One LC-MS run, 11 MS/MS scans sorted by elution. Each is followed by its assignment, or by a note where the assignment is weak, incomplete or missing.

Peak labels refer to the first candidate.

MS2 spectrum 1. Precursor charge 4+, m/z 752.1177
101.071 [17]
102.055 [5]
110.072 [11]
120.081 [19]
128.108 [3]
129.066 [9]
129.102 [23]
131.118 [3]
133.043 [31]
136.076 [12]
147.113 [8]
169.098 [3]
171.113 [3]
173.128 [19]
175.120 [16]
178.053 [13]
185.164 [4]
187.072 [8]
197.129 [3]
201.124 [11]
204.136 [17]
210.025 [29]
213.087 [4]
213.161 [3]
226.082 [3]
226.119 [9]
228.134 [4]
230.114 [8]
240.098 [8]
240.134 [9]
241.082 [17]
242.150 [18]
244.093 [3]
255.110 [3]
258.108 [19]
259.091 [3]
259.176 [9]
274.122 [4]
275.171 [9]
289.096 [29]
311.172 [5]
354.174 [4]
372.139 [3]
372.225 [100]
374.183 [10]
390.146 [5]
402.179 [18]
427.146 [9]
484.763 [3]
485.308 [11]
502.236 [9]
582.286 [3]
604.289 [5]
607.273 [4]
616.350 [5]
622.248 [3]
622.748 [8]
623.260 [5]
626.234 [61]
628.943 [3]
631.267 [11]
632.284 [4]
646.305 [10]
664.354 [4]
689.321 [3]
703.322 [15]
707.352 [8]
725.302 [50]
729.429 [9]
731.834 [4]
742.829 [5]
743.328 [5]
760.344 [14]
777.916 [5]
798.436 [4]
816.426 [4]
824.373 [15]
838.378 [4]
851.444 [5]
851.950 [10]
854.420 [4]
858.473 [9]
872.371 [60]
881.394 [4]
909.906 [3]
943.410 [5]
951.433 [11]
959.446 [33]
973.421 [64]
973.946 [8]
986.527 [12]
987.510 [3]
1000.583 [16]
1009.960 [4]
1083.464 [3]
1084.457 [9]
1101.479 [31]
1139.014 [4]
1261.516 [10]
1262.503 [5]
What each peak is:
- 101.071: imm(Q)
- 102.055: imm(E)
- 110.072: imm(H)
- 120.081: imm(F)
- 129.102: y1-H2O
- 147.113: y1
- 204.136: y2
- 226.119: int. PAG
- 275.171: y3
- 372.225: y4
- 484.763: y9-H2O++
- 485.308: y5
- 502.236: int. QEIM
- 616.350: y6
- 646.305: b13++
- 703.322: b14++
- 707.352: b8
- 729.429: y7
- 731.834: b15++
- 760.344: b16++
- 824.373: b17++
- 854.420: b9
- 858.473: y8
- 881.394: b18++
- 909.906: b19++
- 951.433: b20-H2O++
- 986.527: y9
- 1009.960: b21++
Possible identities:
1. GRGGPPGQFHDNANGGQNGTVQEIMIPAGK selected as M+1	90%
Calculated mass: 3003.4369 Da

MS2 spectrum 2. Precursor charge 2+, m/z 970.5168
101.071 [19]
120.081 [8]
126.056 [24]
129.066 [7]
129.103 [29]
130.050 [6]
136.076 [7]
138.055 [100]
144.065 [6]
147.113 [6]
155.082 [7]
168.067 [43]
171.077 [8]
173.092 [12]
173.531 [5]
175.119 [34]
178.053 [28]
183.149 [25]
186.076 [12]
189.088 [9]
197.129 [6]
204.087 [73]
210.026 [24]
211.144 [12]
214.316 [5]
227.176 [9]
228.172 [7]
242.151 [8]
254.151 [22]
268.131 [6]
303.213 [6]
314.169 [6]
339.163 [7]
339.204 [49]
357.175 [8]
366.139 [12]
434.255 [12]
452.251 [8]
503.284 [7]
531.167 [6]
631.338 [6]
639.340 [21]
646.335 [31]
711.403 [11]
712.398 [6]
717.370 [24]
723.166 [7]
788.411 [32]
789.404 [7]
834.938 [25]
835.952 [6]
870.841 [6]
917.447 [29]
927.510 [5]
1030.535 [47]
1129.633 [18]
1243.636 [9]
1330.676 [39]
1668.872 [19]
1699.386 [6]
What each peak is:
- 101.071: imm(Q)
- 155.082: b2-H2O
- 173.092: b2
- 175.119: y1
- 254.151: b3-H2O
- 303.213: y2
- 314.169: int. IEA
- 339.204: int. PLQ
- 434.255: y3
- 646.335: y5
- 717.370: y6
- 788.411: y7
- 834.938: y15++
- 917.447: y8
- 1030.535: y9
- 1243.636: y11
- 1330.676: y12
- 1668.872: y15
Possible identities:
1. ATVPLQSNVIEAAPDMKR	99%
Calculated mass: 1939.0197 Da
Precursor error: -0.3 ppm

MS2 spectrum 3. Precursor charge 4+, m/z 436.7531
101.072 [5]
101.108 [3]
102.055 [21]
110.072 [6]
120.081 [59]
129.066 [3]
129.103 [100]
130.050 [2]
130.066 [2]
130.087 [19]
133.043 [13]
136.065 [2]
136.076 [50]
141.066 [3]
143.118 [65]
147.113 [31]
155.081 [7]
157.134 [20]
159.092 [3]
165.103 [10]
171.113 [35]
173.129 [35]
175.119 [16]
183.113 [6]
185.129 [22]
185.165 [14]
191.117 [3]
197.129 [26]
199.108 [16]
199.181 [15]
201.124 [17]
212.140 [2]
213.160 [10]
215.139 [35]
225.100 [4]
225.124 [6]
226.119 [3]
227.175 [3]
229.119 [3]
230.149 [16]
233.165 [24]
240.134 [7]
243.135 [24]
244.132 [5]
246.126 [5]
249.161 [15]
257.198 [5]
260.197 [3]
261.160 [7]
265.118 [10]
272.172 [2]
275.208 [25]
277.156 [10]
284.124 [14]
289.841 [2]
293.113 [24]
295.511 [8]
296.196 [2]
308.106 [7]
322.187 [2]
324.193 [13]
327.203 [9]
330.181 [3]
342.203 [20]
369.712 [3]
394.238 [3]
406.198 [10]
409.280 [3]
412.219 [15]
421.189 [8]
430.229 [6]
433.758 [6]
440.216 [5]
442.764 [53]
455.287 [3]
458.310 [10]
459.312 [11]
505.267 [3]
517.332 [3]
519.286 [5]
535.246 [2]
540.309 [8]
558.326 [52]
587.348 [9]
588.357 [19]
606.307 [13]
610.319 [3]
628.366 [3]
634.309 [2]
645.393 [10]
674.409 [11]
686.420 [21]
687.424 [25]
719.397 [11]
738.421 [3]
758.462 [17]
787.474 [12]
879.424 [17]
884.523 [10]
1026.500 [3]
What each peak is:
- 101.108: imm(K)
- 102.055: a1
- 129.103: y1-H2O
- 130.087: y1-NH3
- 136.076: imm(Y)
- 147.113: y1
- 215.139: a2
- 225.124: b2-H2O
- 243.135: b2
- 257.198: y2-H2O
- 275.208: y2
- 284.124: int. PGE
- 295.511: y8+++
- 324.193: b3-H2O
- 327.203: int. PTK
- 342.203: b3
- 394.238: y7++
- 406.198: int. LYE
- 412.219: int. KPGE
- 433.758: y8-H2O++
- 442.764: y8++
- 455.287: b4
- 505.267: int. VLYE
- 519.286: int. LYEI
- 558.326: y5
- 610.319: int. PTKPGE
- 686.420: y6
- 787.474: y7
- 884.523: y8
Possible identities:
1. ELVLYEIPTKPGEKK	99%
Calculated mass: 1742.9818 Da
Precursor error: +0.8 ppm

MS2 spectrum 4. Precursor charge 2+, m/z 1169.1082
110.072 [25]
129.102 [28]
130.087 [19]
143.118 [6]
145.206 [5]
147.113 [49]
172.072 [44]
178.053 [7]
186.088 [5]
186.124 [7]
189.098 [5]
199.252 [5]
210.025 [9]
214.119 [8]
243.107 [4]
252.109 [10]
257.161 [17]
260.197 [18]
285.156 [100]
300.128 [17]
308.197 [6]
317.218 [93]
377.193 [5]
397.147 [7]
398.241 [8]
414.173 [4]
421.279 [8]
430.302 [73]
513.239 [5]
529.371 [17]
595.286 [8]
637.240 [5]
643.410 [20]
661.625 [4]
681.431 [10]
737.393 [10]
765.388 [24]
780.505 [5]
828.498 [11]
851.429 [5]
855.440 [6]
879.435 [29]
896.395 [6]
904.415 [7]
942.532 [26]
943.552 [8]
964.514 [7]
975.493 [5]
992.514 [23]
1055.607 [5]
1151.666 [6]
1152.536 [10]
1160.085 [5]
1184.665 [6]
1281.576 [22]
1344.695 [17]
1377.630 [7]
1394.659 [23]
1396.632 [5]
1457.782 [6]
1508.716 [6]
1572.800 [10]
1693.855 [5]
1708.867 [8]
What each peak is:
- 110.072: imm(H)
- 129.102: y1-H2O
- 130.087: y1-NH3
- 147.113: y1
- 172.072: b2
- 186.088: int. GQ
- 186.124: int. NV-CO
- 214.119: int. NV
- 243.107: int. QN
- 252.109: int. HN
- 257.161: a3
- 260.197: y2
- 285.156: b3
- 300.128: int. NGQ
- 317.218: y3
- 398.241: b4
- 414.173: int. NGQN
- 430.302: y4
- 529.371: y5
- 643.410: y6
- 737.393: a7
- 765.388: b7
- 828.498: y8
- 879.435: b8
- 904.415: b16++
- 942.532: y9
- 975.493: b9-NH3
- 992.514: b9
- 1055.607: y10
- 1152.536: b10
- 1160.085: precursor-NH3++
- 1184.665: y11
- 1281.576: b11
- 1344.695: y12
- 1377.630: b12-NH3
- 1394.659: b12
- 1457.782: y13
- 1508.716: b13
- 1708.867: y15
Possible identities:
1. NGLLTEHNIC(cam)EINGQNVIGLK selected as M+1	90%
Calculated mass: 2335.1954 Da

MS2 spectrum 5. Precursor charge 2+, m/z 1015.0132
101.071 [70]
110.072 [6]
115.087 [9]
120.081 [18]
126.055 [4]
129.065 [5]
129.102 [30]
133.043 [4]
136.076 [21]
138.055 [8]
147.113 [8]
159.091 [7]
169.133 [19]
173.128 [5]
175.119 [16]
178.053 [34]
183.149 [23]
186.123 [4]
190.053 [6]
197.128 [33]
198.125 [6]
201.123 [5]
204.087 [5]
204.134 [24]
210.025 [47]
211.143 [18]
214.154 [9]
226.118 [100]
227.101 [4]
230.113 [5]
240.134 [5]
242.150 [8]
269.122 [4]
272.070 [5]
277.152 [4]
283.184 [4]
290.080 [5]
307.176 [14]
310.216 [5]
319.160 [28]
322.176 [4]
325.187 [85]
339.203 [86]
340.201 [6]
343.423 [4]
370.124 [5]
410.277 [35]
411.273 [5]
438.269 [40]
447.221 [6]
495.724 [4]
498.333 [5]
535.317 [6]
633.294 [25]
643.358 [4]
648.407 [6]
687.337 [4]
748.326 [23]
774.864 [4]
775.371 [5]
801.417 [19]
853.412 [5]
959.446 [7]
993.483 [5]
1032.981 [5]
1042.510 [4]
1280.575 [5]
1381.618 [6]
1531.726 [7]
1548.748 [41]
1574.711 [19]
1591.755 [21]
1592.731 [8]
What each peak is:
- 101.071: imm(Q)
- 120.081: imm(F)
- 129.102: y1-H2O
- 147.113: y1
- 159.091: imm(W)
- 169.133: a2
- 186.123: y2-H2O
- 197.128: b2
- 204.134: y2
- 307.176: b3-H2O
- 319.160: y3
- 325.187: b3
- 339.203: int. PQL
- 410.277: a4
- 438.269: b4
- 447.221: y4
- 535.317: b5
- 633.294: y5
- 648.407: b6
- 748.326: y6
- 1280.575: y10
- 1381.618: y11
- 1574.711: y13-NH3
- 1591.755: y13
Possible identities:
1. VPQLPITNFN(deam)RDWQDGK	40%
2. VPQLPITN(deam)FNRDWQDGK	35%
3. VPQLPITNFNR(cit)DWQDGK	20%

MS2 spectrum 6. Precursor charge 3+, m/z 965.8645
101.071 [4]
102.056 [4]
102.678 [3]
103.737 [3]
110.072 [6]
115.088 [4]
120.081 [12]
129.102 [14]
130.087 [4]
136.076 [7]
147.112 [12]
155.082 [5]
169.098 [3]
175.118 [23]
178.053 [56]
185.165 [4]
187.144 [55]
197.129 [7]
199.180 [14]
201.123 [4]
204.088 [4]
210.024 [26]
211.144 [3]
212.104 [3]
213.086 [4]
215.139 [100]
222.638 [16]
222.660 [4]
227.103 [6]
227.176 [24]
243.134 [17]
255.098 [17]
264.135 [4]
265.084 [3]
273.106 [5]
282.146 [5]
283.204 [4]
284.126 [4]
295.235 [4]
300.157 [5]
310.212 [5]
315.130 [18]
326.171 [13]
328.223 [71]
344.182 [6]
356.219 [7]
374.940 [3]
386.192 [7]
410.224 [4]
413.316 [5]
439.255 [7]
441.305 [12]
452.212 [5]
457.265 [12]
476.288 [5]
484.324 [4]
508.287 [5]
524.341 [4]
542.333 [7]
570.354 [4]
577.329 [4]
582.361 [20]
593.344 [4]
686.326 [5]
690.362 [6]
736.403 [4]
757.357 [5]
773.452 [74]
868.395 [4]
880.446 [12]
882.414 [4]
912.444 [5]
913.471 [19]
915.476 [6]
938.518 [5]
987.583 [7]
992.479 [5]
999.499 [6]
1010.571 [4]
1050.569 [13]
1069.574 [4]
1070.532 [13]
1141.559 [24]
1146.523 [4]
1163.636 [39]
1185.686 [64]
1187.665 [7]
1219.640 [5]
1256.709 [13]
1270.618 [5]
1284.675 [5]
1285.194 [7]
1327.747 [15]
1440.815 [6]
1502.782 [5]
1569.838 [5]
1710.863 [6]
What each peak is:
- 102.056: imm(E)
- 110.072: imm(H)
- 155.082: int. GP
- 169.098: int. PA
- 175.118: y1
- 187.144: a2
- 197.129: b2-H2O
- 199.180: int. LL-CO
- 201.123: int. VT
- 211.144: int. IP
- 215.139: b2
- 227.103: int. EP
- 227.176: int. LL
- 243.134: int. LE
- 282.146: int. PTT-H2O
- 284.126: int. PEG
- 300.157: int. PTT
- 310.212: b3-H2O
- 328.223: b3
- 356.219: int. LLE
- 441.305: b4
- 452.212: int. PEGPA
- 476.288: y4
- 570.354: b5
- 577.329: y5
- 593.344: y11++
- 773.452: y7
- 987.583: y9
- 1050.569: y21++
- 1163.636: y23++
- 1185.686: y11
- 1219.640: y24-NH3++
- 1256.709: y12
- 1284.675: y25++
- 1327.747: y13
- 1440.815: y14
Possible identities:
1. TLLLEPEGPAPHAELAAPTTIPVTTSLR	99%
Calculated mass: 2894.5753 Da
Precursor error: -1.3 ppm

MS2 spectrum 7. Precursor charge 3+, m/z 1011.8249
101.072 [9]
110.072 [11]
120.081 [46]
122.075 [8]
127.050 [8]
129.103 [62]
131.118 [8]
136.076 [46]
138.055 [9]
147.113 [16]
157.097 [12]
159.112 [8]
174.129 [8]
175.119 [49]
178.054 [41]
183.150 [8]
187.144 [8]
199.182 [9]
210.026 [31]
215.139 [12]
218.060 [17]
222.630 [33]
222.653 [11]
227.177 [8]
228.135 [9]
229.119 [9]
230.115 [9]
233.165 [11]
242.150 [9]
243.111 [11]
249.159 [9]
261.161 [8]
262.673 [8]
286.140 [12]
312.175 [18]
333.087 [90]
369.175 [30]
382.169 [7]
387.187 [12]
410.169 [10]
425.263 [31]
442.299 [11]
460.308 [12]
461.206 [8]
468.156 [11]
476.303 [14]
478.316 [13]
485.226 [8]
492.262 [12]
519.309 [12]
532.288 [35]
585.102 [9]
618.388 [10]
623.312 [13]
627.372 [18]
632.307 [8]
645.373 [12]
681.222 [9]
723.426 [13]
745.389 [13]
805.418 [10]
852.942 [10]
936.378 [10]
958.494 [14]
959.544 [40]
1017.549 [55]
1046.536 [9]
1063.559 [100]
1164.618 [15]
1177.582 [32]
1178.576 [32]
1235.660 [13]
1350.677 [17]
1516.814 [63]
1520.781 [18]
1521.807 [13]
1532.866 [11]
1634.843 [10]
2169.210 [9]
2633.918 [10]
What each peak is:
- 101.072: imm(Q)
- 110.072: imm(H)
- 136.076: imm(Y)
- 175.119: y1
- 218.060: b2
- 242.150: int. GAL
- 262.673: y4++
- 286.140: int. GLD
- 312.175: y2
- 333.087: b3
- 425.263: y3
- 532.288: y9++
- 681.222: b7
- 723.426: y6
- 852.942: y16++
- 936.378: b10
- 958.494: y18-H2O++
- 1046.536: y9-NH3
- 1063.559: y9
- 1164.618: y10
- 1235.660: y11
- 1350.677: y12
- 1520.781: y14
Possible identities:
1. C(cam)GDYGGALAAYTQALGLDATPQDQAVLHR selected as M+1	90%
Calculated mass: 3031.4458 Da

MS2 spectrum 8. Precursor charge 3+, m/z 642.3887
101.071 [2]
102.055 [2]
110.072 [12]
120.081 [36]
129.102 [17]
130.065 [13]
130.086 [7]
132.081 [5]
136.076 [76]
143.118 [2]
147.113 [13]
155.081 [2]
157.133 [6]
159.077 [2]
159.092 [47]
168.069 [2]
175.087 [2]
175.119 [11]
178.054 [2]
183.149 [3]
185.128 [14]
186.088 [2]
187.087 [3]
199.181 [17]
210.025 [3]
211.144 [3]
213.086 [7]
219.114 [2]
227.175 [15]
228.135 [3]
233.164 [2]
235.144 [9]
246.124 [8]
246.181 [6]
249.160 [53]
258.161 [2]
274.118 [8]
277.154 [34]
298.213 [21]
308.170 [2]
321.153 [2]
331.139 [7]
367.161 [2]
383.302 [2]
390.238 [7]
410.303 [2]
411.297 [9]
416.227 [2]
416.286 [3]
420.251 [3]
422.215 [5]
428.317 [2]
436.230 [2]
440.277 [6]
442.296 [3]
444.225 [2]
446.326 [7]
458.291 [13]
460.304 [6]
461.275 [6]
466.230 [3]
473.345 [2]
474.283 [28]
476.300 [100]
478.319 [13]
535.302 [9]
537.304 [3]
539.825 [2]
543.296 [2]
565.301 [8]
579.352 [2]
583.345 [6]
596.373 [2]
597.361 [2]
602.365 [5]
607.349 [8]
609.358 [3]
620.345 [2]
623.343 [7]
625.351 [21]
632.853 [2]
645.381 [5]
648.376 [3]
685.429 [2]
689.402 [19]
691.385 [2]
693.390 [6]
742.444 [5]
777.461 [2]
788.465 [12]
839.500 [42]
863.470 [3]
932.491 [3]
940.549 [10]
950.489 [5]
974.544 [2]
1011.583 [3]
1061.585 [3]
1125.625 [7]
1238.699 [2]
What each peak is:
- 129.102: y1-H2O
- 130.086: y1-NH3
- 136.076: imm(Y)
- 147.113: y1
- 249.160: a2
- 277.154: b2
- 298.213: int. IIA
- 367.161: int. PGPD
- 390.238: b3
- 411.297: int. LIIA
- 420.251: y8++
- 466.230: int. PGPDV
- 473.345: y4
- 565.301: int. PGPDVV
- 685.429: y6
- 742.444: y7
- 839.500: y8
- 940.549: y9
- 1011.583: y10
- 1125.625: y11
- 1238.699: y12
Possible identities:
1. YLIIALLNATPGPDVVKK	98%
Calculated mass: 1924.1397 Da
Precursor error: +2.4 ppm

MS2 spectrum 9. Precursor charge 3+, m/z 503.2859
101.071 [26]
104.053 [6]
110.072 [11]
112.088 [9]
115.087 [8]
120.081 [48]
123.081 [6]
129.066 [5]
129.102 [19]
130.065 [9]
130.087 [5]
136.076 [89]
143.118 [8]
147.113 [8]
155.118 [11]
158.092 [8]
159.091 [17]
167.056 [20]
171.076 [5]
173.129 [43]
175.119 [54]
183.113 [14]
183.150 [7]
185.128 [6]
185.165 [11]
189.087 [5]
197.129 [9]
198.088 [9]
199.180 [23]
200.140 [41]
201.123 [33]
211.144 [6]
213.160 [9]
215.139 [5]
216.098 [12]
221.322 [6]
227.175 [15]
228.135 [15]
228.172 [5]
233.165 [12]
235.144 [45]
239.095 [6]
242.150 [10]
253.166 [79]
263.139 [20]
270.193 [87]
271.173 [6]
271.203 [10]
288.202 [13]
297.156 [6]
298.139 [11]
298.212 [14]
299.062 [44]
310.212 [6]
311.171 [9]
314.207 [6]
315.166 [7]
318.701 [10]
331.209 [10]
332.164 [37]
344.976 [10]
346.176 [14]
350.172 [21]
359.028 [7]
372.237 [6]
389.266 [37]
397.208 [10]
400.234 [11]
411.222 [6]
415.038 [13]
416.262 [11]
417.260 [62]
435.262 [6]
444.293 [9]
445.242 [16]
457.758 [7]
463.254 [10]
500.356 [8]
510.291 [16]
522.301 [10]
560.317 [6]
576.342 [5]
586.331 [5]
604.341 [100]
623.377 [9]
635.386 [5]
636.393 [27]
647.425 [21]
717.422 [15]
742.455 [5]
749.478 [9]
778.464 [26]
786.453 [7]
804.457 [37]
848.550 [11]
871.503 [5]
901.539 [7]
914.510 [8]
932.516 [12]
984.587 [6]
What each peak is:
- 101.071: imm(Q)
- 112.088: imm(R-NH3)
- 136.076: imm(Y)
- 158.092: y1-NH3
- 175.119: y1
- 235.144: a2
- 263.139: b2
- 270.193: y2-H2O
- 271.173: y2-NH3
- 288.202: y2
- 314.207: int. SLI
- 332.164: b3-H2O
- 350.172: b3
- 416.262: y3
- 435.262: a4
- 445.242: b4-H2O
- 457.758: y8-H2O++
- 463.254: b4
- 576.342: b5
- 586.331: y5-H2O
- 604.341: y5
- 717.422: y6
- 786.453: y7-H2O
- 804.457: y7
- 914.510: y8-H2O
- 932.516: y8
Possible identities:
1. VYSLIQSLTSQIR	99%
Calculated mass: 1506.8406 Da
Precursor error: -3.1 ppm

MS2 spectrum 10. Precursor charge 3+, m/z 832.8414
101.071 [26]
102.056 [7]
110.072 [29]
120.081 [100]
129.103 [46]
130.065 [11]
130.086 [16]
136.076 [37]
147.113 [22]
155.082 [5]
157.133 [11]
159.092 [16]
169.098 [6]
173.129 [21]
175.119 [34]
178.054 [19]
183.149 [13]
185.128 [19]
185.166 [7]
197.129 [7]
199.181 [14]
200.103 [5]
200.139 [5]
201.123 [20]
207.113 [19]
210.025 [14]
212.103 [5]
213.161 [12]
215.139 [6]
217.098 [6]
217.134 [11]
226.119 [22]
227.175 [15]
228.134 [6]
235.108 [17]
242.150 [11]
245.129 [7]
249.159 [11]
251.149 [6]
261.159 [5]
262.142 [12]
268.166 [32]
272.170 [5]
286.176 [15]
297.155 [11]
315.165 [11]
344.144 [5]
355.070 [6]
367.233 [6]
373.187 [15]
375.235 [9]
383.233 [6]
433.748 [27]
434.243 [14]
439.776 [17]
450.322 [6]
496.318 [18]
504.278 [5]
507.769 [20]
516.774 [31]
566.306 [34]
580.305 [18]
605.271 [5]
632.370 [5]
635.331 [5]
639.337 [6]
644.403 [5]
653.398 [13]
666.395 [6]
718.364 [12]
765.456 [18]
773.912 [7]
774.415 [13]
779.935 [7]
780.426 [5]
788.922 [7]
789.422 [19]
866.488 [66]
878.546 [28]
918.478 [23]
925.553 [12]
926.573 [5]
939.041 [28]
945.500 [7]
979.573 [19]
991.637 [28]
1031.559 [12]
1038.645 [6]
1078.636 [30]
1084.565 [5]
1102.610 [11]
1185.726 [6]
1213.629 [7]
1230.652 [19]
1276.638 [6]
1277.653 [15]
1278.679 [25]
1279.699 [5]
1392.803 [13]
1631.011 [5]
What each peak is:
- 102.056: imm(E)
- 110.072: imm(H)
- 175.119: y1
- 297.155: int. LNS-H2O
- 315.165: int. LNS
- 375.235: y3
- 383.233: b7++
- 433.748: y7++
- 439.776: b8++
- 496.318: b9++
- 504.278: y4
- 632.370: y5
- 644.403: b12-H2O++
- 653.398: b12++
- 666.395: b6
- 765.456: b7
- 866.488: y7
- 878.546: b8
- 979.573: y8
- 991.637: b9
- 1078.636: y9
- 1392.803: y12
- 1631.011: b15
Possible identities:
1. VRIPAEVLILNSIVLPHKELSR	99%
Calculated mass: 2495.4952 Da
Precursor error: +2.9 ppm

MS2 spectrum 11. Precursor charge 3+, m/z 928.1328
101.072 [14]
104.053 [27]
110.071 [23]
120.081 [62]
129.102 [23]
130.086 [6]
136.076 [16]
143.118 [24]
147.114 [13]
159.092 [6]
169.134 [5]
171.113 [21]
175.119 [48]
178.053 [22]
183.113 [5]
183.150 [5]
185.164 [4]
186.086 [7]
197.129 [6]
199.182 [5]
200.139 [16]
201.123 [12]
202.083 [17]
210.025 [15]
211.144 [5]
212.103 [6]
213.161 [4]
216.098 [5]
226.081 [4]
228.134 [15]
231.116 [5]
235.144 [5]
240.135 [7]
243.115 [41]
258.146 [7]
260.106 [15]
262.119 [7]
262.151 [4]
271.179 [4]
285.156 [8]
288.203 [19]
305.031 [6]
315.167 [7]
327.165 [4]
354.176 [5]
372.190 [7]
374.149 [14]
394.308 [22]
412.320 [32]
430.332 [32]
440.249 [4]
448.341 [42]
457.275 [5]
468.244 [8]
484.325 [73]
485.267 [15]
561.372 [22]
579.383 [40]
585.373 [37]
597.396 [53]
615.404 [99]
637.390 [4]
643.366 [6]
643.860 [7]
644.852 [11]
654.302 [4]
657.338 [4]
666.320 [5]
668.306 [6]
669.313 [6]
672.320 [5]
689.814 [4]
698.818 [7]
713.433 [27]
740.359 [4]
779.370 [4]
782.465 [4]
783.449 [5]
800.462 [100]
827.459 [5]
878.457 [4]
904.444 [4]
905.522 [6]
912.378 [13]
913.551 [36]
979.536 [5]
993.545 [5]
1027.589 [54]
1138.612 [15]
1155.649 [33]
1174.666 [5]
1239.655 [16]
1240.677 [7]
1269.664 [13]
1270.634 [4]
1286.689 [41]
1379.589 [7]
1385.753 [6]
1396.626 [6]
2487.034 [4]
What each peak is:
- 101.072: imm(Q)
- 104.053: imm(M)
- 120.081: imm(F)
- 143.118: a2
- 169.134: int. PV-CO
- 171.113: b2
- 175.119: y1
- 183.113: int. LS-H2O
- 185.164: int. VL-CO
- 186.086: int. NA
- 197.129: int. PV
- 200.139: int. NL-CO
- 201.123: int. LS
- 202.083: int. SN
- 213.161: int. VL
- 216.098: int. NT
- 228.134: int. NL
- 231.116: int. VM
- 240.135: b3-H2O
- 258.146: b3
- 260.106: int. MQ
- 262.119: int. FN
- 271.179: y2-NH3
- 285.156: int. NLG
- 288.203: y2
- 315.167: int. LSN
- 327.165: int. QTP
- 354.176: b4-H2O
- 372.190: b4
- 374.149: int. MQN
- 457.275: y8++
- 468.244: b5-NH3
- 484.325: y4
- 485.267: b5
- 585.373: y5
- 713.433: y6
- 740.359: b8-NH3
- 800.462: y7
- 913.551: y8
- 1027.589: y9
- 1138.612: y10-NH3
- 1155.649: y10
- 1269.664: y11-NH3
- 1286.689: y11
- 1379.589: b13-NH3
- 1385.753: y12
- 1396.626: b13
Possible identities:
1. GLSNLGNTC(cam)FFNAVMQNLSQTPVLR selected as M+1	90%
Calculated mass: 2780.3738 Da

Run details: The sample derives from Homo sapiens. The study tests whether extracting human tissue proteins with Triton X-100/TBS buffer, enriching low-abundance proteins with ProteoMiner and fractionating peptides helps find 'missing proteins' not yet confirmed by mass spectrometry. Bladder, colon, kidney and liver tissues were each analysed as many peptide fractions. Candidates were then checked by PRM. Sample conditions: material: colon tissue; method: LC-MS/MS, Q Exactive HF. Protease used: trypsin. Ion dissociation was performed by HCD.